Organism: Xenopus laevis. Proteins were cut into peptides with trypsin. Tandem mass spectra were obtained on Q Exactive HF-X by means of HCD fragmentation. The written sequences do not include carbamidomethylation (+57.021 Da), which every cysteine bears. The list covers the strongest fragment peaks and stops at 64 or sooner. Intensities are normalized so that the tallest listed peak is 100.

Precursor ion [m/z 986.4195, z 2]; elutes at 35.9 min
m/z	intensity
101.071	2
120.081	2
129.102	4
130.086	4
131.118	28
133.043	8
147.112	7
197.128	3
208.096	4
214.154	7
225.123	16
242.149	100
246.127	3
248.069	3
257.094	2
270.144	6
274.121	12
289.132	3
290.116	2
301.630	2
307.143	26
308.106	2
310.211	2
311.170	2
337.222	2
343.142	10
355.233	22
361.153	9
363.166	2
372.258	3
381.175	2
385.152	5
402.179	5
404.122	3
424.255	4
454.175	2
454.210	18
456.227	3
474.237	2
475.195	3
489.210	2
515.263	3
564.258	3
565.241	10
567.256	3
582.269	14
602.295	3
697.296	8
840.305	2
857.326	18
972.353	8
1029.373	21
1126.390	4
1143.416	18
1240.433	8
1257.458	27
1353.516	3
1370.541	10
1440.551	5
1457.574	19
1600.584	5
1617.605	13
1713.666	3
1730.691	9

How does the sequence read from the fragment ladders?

Precursor m/z 986.4195 at 2+ works out to 1970.824 Da neutral mass.

y ladder (C-terminus first), start = water + proton (19.018):
y1 147.112: +128.094 = K
y2 307.143: +160.031 = C(+57.02)
y3 454.210: +147.067 = F
y4 582.269: +128.059 = Q
y5 697.296: +115.027 = D
y6 857.326: +160.030 = C(+57.02)
y7 972.353: +115.027 = D
y8 1029.373: +57.020 = G
y9 1143.416: +114.043 = N
y10 1257.458: +114.042 = N
y11 1370.541: +113.083 = L/I
y12 1457.574: +87.033 = S
y13 1617.605: +160.031 = C(+57.02)
y14 1730.691: +113.086 = L/I
Final y -> MH+: 241.14 = possibly L/I + Q (order not shown)

b ions, from the N-terminus, starting at a proton (1.007):
b2 242.149: +241.142 = possibly L/I + Q (order not shown)
b3 355.233: +113.084 = L/I
b4 515.263: +160.030 = C(+57.02)
b5 602.295: +87.032 = S

Sequence with mass gaps: [241.142]LCSLNNGDCDQFCK. Read L as L or I.

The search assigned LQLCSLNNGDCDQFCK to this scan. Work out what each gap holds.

Gap 241.142 -> LQ (241.143)
Total: 1970.828 Da calculated, 1970.824 Da from the precursor.

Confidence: 0.99
Identified fragments:
- 147.112: y1
- 307.143: y2
- 454.210: y3
- 582.269: y4
- 697.296: y5
- 857.326: y6
- 972.353: y7
- 1029.373: y8
- 1143.416: y9
- 1257.458: y10
- 1370.541: y11
- 1457.574: y12
- 1617.605: y13
- 1730.691: y14
- 242.149: b2
- 355.233: b3
- 515.263: b4
- 602.295: b5
- 129.102: y1-H2O
- 130.086: y1-NH3
- 289.132: y2-H2O
- 290.116: y2-NH3
- 564.258: y4-H2O
- 565.241: y4-NH3
- 840.305: y6-NH3
- 1126.390: y9-NH3
- 1240.433: y10-NH3
- 1353.516: y11-NH3
- 1440.551: y12-NH3
- 1600.584: y13-NH3
- 1713.666: y14-NH3
- 225.123: b2-NH3
- 337.222: b3-H2O
- 214.154: a2
- 246.127: internal LC-CO
- 248.069: internal CS
- 274.121: internal LC
- 308.106: internal FC
- 343.142: internal LCS-H2O
- 361.153: internal LCS
- 402.179: internal QLC
- 404.122: internal CDQ
- 474.237: internal LCSL
- 475.195: internal CSLN
- 489.210: internal QLCS
- 101.071: Q immonium
- 120.081: F immonium
- 133.043: C(cam) immonium